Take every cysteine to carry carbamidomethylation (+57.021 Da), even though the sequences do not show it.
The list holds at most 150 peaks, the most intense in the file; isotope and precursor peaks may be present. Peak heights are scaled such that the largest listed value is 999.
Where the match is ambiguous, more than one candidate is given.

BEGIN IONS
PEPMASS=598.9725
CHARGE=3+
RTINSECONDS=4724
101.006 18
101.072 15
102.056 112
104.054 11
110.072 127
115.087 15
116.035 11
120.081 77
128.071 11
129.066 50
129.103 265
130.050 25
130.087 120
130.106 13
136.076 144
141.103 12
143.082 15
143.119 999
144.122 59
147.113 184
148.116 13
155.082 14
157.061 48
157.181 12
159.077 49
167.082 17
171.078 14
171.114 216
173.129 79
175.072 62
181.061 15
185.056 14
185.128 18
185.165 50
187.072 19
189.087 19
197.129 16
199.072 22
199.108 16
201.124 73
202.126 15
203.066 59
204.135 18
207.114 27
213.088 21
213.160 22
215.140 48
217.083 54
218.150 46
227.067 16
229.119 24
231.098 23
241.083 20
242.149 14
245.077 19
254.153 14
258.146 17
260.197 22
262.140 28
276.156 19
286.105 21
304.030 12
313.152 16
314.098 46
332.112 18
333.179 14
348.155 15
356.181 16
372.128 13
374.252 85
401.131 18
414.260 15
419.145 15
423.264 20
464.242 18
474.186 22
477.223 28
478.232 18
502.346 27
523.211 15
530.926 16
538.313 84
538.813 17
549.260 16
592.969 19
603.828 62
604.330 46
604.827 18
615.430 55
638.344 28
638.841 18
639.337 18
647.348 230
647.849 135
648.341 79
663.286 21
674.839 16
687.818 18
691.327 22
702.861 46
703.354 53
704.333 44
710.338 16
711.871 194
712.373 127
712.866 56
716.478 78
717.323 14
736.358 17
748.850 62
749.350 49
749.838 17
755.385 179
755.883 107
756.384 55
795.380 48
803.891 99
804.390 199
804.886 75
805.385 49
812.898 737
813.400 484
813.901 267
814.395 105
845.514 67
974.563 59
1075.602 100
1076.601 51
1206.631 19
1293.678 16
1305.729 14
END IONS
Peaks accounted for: 147.113 (y1 +K) | 218.150 (y2 +A) | 374.252 (y3 +R) | 502.346 (y4 +K) | 615.430 (y5 +L) | 716.478 (y6 +T) | 845.514 (y7 +E) | 423.264 (y7^2) | 974.563 (y8 +E) | 1075.602 (y9 +T) | 538.313 (y9^2) | 1206.631 (y10 +M) | 603.828 (y10^2) | 1293.678 (y11 +S) | 647.348 (y11^2) | 711.871 (y12^2 +E) | 755.385 (y13^2 +S) | 812.898 (y14^2 +N[+0.9840]) | 171.114 (b2 +GL) | 129.103 (y1-18) | 130.087 (y1-17) | 201.124 (y2-17) | 414.260 (y7-18^2) | 638.344 (y11-18^2) | 702.861 (y12-18^2) | 703.354 (y12-17^2) | 803.891 (y14-18^2) | 804.390 (y14-17^2) | 143.119 (a2) | 258.146 (a3) | 592.969 (prec-18^3) | 175.072 (int N[+0.9840]S-28) | 185.056 (int N[+0.9840]S-18) | 189.087 (int SE-28) | 197.129 (int TL-18) | 199.072 (int SE-18) | 203.066 (int N[+0.9840]S) | 213.088 (int TE-18) | 215.140 (int TL) | 217.083 (int SE) | 229.119 (int LN[+0.9840]) | 231.098 (int TE) | 314.098 (int N[+0.9840]SE-18) | 332.112 (int N[+0.9840]SE) | 102.056 (imm(E)) | 104.054 (imm(M)) | 130.106 (y1-18 M+1) | 144.122 (a2 M+1) | 148.116 (y1 M+1) | 202.126 (y2-17 M+1) | 538.813 (y9^2 M+1) | 604.330 (y10^2 M+1) | 604.827 (y10^2 M+2) | 638.841 (y11-18^2 M+1) | 639.337 (y11-18^2 M+2) | 647.849 (y11^2 M+1) | 712.373 (y12^2 M+1) | 755.883 (y13^2 M+1) | 756.384 (y13^2 M+2) | 804.886 (y14-17^2 M+1) | 805.385 (y14-17^2 M+2) | 813.400 (y14^2 M+1) | 813.901 (y14^2 M+2) | 814.395 (y14^2 M+3) | 1076.601 (y9 M+1)
Proposed peptides:
- GLN[+0.9840]SESMTEETLKRAK	99%
Mods: deamidation on N3
Molecular formula: C73H127N21O29S
Monoisotopic mass: 1793.8829 Da
From protein: Carbamoyl-phosphate synthase [ammonia], mitochondrial (CPS1, P31327)
Position in protein: 893-908
Protein's organism: Homo sapiens

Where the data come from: Taxonomy: Homo sapiens. Experimental condition: method: Q Exactive, LC-MS/MS. Enzyme used for proteolysis: trypsin. Method used for fragmentation: HCD.